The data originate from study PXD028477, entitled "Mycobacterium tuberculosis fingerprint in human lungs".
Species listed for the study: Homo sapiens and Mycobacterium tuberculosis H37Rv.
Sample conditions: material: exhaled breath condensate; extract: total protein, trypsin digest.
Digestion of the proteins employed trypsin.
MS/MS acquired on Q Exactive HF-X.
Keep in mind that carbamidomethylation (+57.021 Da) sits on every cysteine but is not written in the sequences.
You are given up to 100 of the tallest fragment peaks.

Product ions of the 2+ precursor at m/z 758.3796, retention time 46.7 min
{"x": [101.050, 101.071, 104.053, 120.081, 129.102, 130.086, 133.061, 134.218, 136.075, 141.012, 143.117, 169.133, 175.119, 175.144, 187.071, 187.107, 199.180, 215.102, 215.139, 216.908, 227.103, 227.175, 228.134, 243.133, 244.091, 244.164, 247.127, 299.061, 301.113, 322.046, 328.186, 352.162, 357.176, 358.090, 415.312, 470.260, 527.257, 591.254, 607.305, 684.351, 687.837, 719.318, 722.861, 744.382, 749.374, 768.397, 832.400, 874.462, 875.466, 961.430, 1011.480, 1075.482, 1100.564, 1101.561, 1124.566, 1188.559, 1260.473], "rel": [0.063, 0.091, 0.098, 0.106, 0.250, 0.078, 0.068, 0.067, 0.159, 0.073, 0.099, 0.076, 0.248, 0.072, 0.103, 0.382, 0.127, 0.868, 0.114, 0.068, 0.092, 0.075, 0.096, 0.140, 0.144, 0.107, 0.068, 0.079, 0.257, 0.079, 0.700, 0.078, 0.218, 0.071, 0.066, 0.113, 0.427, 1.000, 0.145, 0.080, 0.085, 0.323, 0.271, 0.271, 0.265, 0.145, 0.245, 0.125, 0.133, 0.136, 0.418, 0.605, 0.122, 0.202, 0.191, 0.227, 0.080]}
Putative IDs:
  DVLINELQPGM(+15.99)DR (prob. 99%)
Calculated monoisotopic mass: 1514.7399 Da
Precursor error: +3.1 ppm
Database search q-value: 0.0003
Measured neutral mass: 1514.745 Da
Order not fixed by the main ion series: D1-V2, P9-D12
Matched peaks: y1 at 175.12, y5 at 591.25, y6 at 719.32, y7 at 832.40, y8 at 961.43, y9 at 1075.48, y10 at 1188.56, b2 at 215.10, b3 at 328.19, b6 at 684.35, y5-CH4SO at 527.26, y7-CH4SO at 768.40, y9-CH4SO at 1011.48, y10-CH4SO at 1124.57, a2 at 187.11, precursor-H2O²⁺ at 749.37, int. LI-CO at 199.18, int. EL-CO at 215.14, int. LI at 227.18, int. IN at 228.13, int. EL at 243.13, int. NE at 244.09, int. INE at 357.18, int. LINE at 470.26, immonium Q at 101.07, immonium M at 104.05
Likely co-fragmented peptide: GENIPEPGIPESFK (2+, m/z 757.38): b2 at 187.07, b3 at 301.11, y5 at 607.31, y8 at 874.46, y10 at 1100.56